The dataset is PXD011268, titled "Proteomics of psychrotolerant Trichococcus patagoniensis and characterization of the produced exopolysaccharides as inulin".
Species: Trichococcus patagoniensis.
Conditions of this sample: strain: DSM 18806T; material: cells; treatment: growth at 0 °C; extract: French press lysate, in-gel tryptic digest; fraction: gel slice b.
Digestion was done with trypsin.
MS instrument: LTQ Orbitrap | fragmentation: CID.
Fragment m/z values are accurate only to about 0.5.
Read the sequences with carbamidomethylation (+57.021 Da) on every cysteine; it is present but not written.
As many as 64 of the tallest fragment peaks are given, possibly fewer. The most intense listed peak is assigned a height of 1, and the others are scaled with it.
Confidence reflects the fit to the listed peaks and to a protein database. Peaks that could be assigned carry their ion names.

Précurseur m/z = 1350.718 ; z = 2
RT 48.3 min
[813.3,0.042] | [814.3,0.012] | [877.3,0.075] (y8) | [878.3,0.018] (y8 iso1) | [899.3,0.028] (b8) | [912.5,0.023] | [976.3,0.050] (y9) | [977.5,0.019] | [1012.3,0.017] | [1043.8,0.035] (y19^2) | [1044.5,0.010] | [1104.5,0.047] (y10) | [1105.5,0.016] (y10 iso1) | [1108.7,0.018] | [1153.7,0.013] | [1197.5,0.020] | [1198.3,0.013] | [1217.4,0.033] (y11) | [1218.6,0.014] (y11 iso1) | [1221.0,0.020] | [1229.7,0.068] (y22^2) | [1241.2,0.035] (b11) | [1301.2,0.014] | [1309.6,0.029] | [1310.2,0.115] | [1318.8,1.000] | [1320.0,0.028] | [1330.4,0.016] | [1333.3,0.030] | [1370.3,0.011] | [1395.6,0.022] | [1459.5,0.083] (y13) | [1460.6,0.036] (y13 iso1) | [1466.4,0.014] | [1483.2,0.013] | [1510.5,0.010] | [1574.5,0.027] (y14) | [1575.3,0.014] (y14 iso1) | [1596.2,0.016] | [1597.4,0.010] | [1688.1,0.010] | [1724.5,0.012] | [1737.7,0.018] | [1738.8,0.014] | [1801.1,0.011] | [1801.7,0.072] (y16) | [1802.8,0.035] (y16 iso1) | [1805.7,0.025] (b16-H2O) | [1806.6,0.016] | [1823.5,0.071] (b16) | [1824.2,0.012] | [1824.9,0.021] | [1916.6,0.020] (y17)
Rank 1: IENQEGLDNIDEILKVSQGLM(ox)VAR [strong]
Mods: oxidation on M21
Monoisotopic mass: 2699.3800 Da
Intensity explained: 33%
Cleavages seen: 10 of 23
Source protein: Pyruvate kinase (C8U37_10753, A0A2T5ILI6)
Neutral mass: 2699.421 Da